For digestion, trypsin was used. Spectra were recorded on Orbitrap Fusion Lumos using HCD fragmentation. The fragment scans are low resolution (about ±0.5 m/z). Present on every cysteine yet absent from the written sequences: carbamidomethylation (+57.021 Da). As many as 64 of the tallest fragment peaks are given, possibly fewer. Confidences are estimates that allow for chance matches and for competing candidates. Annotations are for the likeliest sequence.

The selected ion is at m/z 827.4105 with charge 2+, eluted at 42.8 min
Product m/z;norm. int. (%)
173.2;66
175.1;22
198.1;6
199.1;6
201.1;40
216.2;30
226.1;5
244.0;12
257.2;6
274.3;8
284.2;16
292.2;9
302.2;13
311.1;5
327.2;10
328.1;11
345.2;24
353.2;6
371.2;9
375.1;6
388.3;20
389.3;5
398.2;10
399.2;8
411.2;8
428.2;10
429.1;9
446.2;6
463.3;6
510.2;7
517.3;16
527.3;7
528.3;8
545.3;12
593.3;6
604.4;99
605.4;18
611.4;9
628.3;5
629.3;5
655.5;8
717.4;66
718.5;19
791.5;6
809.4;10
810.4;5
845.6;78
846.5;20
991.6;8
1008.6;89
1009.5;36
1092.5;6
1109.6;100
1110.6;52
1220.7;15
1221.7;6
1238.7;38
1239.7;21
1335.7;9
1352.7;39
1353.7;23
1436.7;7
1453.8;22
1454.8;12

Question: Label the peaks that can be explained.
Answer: 175.1 y1 +R, 388.3 y3 +NV, 517.3 y4 +E, 604.4 y5 +S, 717.4 y6 +I, 845.6 y7 +Q, 1008.6 y8 +Y, 1109.6 y9 +T, 1238.7 y10 +E, 1352.7 y11 +N, 1453.8 y12 +T, 201.1 b2 +SL, 302.2 b3 +T, 545.3 b5 +NE, 809.4 b7 +TY, 257.2 y2-NH3, 371.2 y3-NH3, 991.6 y8-NH3, 1092.5 y9-NH3, 1220.7 y10-H2O, 1335.7 y11-NH3, 1436.7 y12-NH3, 284.2 b3-H2O, 398.2 b4-H2O, 527.3 b5-H2O, 528.3 b5-NH3, 628.3 b6-H2O, 629.3 b6-NH3, 791.5 b7-H2O, 173.2 a2, 389.3 y3 13C, 605.4 y5 13C, 718.5 y6 13C, 810.4 b7 13C, 846.5 y7 13C, 1009.5 y8 13C, 1110.6 y9 13C, 1239.7 y10 13C, 1353.7 y11 13C, 1454.8 y12 13C

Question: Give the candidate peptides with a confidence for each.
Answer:
1. SLTNETYQISENVR (confidence 0.99)

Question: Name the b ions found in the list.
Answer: b2, b3, b5 and b7.

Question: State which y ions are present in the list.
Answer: y1, y3, y4, y5, y6, y7, y8, y9, y10, y11 and y12.